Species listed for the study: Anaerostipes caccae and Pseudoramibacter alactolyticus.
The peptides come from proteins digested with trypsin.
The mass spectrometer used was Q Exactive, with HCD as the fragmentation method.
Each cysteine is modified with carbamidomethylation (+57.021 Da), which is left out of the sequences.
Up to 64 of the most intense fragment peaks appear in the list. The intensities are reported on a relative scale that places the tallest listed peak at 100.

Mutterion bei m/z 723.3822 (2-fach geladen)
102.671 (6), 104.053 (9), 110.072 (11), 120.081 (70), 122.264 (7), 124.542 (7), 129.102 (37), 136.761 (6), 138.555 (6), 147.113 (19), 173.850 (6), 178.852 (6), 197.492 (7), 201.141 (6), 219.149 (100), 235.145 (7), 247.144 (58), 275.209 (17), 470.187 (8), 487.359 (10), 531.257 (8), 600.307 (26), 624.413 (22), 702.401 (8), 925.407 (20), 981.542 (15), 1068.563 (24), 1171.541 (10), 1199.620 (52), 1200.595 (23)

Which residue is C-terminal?
Lysine, written K.

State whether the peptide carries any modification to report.
None.

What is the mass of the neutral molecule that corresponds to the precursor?
By the relation M = (m/z − 1.00728) × 2, M is 1444.750 Da.

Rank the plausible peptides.
FVMSNQDHLVKK
Certainty: very high

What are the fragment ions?
104.053  immonium M
110.072  immonium H
120.081  immonium F
129.102  y1-H2O
147.113  y1
219.149  a2
247.144  b2
275.209  y2
487.359  y4
600.307  y10²⁺
624.413  y5
981.542  y8
1068.563  y9
1171.541  b10
1199.620  y10